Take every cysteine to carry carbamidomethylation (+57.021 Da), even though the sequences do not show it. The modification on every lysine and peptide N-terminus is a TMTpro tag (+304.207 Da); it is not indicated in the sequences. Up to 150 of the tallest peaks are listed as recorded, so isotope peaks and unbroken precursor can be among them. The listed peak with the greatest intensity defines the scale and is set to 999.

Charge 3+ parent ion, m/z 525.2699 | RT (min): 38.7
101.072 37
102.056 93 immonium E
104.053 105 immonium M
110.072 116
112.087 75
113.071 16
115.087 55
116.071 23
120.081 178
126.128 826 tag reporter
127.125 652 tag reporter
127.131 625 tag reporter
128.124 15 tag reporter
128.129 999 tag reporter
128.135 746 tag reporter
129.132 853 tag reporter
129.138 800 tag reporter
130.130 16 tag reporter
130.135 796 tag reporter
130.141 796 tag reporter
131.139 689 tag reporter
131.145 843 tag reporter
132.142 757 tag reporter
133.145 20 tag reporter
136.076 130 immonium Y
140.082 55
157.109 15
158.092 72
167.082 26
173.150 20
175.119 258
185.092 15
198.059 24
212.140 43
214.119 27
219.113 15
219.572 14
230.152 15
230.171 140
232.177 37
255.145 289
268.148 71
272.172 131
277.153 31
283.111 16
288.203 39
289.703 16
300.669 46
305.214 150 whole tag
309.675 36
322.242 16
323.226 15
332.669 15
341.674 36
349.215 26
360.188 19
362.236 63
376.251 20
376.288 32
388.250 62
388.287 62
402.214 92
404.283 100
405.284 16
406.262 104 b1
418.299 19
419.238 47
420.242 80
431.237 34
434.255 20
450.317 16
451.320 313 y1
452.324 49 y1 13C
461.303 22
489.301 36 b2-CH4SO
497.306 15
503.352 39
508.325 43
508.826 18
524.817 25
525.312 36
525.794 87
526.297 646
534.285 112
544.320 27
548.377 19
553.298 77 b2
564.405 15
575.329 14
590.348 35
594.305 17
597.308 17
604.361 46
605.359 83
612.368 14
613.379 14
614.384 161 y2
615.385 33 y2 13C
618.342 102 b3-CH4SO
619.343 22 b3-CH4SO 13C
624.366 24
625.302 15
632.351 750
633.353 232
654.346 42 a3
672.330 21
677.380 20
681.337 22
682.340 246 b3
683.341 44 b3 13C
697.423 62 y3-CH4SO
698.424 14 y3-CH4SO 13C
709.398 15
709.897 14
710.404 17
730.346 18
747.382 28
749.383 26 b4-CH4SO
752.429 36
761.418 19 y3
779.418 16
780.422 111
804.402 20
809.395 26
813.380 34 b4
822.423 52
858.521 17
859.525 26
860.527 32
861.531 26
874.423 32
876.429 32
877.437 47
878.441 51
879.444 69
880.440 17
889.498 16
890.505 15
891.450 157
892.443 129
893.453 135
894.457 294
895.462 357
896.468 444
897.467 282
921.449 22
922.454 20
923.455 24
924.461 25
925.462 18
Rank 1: TM(ox)EMM(ox)YK (prob. 99%)
Elemental formula: C55[13C]14H114N10[15N]4O20S3 | Theoretical neutral mass: 1572.7847 Da | Mass error: +2.0 ppm | Matched intensity: 59% | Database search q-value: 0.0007 | Order taken from the database: none

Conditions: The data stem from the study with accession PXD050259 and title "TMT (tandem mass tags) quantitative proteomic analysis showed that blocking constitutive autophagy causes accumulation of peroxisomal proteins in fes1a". Source species: Arabidopsis thaliana. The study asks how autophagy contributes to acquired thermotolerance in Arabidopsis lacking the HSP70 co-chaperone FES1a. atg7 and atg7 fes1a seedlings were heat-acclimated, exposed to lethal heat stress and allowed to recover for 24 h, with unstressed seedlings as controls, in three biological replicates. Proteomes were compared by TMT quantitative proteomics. Conditions of this sample: material: seedlings; medium: MS solid medium. The protease used was trypsin. Instrument used: Q Exactive HF. Fragmentation used: HCD.